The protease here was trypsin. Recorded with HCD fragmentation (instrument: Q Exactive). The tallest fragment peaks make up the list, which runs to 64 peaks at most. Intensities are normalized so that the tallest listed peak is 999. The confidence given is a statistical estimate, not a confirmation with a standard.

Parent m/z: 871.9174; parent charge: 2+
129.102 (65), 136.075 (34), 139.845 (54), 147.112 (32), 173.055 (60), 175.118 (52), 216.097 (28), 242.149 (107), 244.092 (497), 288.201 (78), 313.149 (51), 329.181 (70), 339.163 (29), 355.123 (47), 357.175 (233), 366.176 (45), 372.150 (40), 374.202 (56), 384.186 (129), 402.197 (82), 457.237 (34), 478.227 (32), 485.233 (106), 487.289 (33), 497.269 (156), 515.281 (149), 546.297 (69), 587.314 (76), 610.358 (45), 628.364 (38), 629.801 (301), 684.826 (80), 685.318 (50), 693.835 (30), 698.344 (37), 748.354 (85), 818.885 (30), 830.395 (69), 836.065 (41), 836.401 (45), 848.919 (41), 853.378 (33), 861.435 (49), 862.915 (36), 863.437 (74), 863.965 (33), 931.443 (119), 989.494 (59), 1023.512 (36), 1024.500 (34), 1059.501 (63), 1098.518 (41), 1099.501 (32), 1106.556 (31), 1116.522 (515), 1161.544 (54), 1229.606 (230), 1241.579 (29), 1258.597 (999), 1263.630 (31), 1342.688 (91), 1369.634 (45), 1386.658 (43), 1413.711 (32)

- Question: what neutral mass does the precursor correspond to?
  From (m/z − 1.00728) × 2 we get 1741.820 Da.

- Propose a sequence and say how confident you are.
  DGALQPGDQLSDAAGTAR
P(correct): 0.99

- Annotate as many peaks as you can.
  173.06: b2 | 175.12: y1 | 216.10: a3 | 242.15: internal-LQ | 244.09: b3 | 329.18: a4 | 339.16: b4-H2O | 357.18: b4 | 457.24: a5 | 485.23: b5 | 546.30: y6 | 629.80: y13 2+ | 684.83: y14-H2O 2+ | 685.32: y14-NH3 2+ | 693.84: y14 2+ | 748.35: y8 | 861.44: y9 | 862.92: prec-H2O 2+ | 989.49: y10 | 1161.54: y12 | 1241.58: y13-NH3 | 1258.60: y13 | 1369.63: y14-NH3 | 1386.66: y14

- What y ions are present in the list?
  y1, y6, y8, y9, y10, y12, y13 and y14.